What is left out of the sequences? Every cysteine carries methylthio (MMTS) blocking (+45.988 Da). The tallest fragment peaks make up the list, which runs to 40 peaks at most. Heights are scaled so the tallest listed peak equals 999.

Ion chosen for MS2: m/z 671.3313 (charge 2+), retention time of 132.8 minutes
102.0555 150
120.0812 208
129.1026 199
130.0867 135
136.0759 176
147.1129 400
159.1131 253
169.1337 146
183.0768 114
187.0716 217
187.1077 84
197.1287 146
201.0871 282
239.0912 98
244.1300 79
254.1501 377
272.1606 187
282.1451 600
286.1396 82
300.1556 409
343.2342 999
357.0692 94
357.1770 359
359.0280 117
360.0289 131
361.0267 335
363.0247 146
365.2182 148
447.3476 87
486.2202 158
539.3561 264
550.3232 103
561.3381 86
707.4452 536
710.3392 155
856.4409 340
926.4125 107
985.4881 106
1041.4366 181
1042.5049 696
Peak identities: y1 (147.1129), y3 (343.2342), y5 (539.3561), y7 (707.4452), y8 (856.4409), y9 (985.4881), y10 (1042.5049), b2 (201.0871), b3 (300.1556), b4 (357.1770), b5 (486.2202), y1-H2O (129.1026), y1-NH3 (130.0867), b2-H2O (183.0768), b3-H2O (282.1451), a3 (272.1606), SV-CO internal (159.1131), PV-CO internal (169.1337), SV internal (187.1077), PV internal (197.1287), SVG internal (244.1300), VGE internal (286.1396), PAPV internal (365.2182), E immonium (102.0555)
Candidate sequences:
  [Acetyl]-ASVGECPAPVPVK [99%]
Modified residues: acetylation on the N-terminus | Molecular formula: C58H96N14O18S2 | Calculated mass: 1340.6468 Da | Precursor mass error: +0.9 ppm | Share of listed intensity explained: 72% | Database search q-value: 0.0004 | From protein: ATP synthase F(0) complex subunit f, mitochondrial (ATP5MF, P56134) | Residues: 2-14 | Taxon: Homo sapiens | Neutral mass: 1340.648 Da
Looks chimeric with: EGIDSECGPFIK [z=2] - b2 (187.0716), y5 (561.3381), y6 (710.3392), y8 (926.4125), y9 (1041.4366)

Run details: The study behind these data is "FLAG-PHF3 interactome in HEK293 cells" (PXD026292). The sample derives from Homo sapiens. Experimental condition: strain: HEK293T; material: cells (anti-FLAG immunoprecipitate); time: 48 h after transfection. The digestion used trypsin. Fragmentation was carried out by HCD, with Q Exactive as the instrument.